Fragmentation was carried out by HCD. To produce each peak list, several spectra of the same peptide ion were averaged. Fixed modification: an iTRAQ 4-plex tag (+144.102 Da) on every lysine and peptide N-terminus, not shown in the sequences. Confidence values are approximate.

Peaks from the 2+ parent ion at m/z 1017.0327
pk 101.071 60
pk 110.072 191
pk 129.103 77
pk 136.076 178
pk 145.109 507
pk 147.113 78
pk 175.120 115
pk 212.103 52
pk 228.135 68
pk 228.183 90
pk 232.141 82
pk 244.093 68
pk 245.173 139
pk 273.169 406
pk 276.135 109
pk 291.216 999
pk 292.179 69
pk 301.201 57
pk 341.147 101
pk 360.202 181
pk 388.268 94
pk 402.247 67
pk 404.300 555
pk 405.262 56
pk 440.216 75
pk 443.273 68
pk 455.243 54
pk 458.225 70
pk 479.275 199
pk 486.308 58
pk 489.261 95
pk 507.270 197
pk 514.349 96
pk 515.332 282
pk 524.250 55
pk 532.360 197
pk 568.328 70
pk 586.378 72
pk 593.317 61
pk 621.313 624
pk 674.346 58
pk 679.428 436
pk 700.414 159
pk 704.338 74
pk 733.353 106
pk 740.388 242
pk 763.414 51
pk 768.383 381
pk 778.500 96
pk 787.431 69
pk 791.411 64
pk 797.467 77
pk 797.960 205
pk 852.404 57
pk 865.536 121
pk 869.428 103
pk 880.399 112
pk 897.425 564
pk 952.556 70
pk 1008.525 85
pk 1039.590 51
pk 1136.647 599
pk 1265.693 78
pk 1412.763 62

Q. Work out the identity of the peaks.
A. 101.071 (Q immonium), 145.109 (whole tag), 245.173 (a(1)+), 273.169 (b(1)+), 276.135 (internal FQ), 291.216 (y(1)+), 360.202 (b(2)+), 404.300 (y(2)+), 458.225 (internal PSSSV), 479.275 (a(3)+), 489.261 (b(3)-H2O+), 507.270 (b(3)+), 514.349 (y(3)-H2O+), 515.332 (y(3)-NH3+), 532.360 (y(3)+), 593.317 (a(4)+), 621.313 (b(4)+), 679.428 (y(4)+), 740.388 (a(5)+), 768.383 (b(5)+), 778.500 (y(5)+), 865.536 (y(6)+), 869.428 (a(6)+), 880.399 (b(6)-NH3+), 897.425 (b(6)+), 952.556 (y(7)+), 1008.525 (prec-NH3++), 1039.590 (y(8)+), 1136.647 (y(9)+), 1265.693 (y(10)+), 1412.763 (y(11)+)

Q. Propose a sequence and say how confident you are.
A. QSFNFEPSSSVFQIK (prob. 99%)

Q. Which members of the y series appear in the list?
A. y1, y2, y3, y4, y5, y6, y7, y8, y9, y10 and y11.

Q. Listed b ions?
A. b1, b2, b3, b4, b5 and b6.

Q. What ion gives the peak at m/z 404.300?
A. m/z 404.300 represents y(2)+, namely the last 2 residues (IK), charge 1+.